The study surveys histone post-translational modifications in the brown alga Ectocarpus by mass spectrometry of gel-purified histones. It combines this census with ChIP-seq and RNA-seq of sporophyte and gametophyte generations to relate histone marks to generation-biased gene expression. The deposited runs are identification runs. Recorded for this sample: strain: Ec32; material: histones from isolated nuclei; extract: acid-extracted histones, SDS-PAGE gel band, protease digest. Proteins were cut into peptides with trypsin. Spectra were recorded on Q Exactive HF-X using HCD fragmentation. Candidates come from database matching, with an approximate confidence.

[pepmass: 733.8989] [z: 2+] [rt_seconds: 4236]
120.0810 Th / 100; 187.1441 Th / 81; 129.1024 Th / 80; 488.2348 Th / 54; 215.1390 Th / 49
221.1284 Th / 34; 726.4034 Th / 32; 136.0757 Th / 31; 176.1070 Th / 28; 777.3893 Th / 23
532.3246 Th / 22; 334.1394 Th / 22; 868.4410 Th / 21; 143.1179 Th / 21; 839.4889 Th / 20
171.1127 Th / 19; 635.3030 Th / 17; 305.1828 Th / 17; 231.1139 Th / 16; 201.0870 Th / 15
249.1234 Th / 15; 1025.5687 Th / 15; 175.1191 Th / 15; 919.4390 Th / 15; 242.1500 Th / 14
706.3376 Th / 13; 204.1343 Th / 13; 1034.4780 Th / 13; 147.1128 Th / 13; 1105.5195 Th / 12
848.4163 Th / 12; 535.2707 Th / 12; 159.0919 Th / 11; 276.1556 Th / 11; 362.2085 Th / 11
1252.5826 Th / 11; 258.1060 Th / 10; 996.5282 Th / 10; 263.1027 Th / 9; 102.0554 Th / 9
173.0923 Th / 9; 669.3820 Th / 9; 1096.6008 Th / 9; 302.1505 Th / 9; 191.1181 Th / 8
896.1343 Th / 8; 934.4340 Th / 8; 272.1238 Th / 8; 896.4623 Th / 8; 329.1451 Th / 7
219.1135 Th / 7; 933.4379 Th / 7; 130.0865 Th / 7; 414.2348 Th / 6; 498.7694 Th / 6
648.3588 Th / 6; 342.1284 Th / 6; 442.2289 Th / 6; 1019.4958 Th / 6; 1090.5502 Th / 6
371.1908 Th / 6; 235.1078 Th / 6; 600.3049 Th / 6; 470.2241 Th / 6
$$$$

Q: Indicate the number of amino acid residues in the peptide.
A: Residue count: 13.

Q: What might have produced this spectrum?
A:
1. GIAEAWLGHPIFR (confidence 0.99)

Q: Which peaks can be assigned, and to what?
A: 175.1191: y1; 532.3246: y4; 669.3820: y5; 726.4034: y6; 839.4889: y7; 1025.5687: y8; 1096.6008: y9; 171.1127: b2; 242.1500: b3; 371.1908: b4; 442.2289: b5; 143.1179: a2; 414.2348: a5; 272.1238: internal AEA; 102.0554: immonium E; 120.0810: immonium F; 159.0919: immonium W

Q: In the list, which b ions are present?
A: b2, b3, b4 and b5.

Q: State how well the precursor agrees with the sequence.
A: m/z (calc) = 733.8988; error = +0.2 ppm.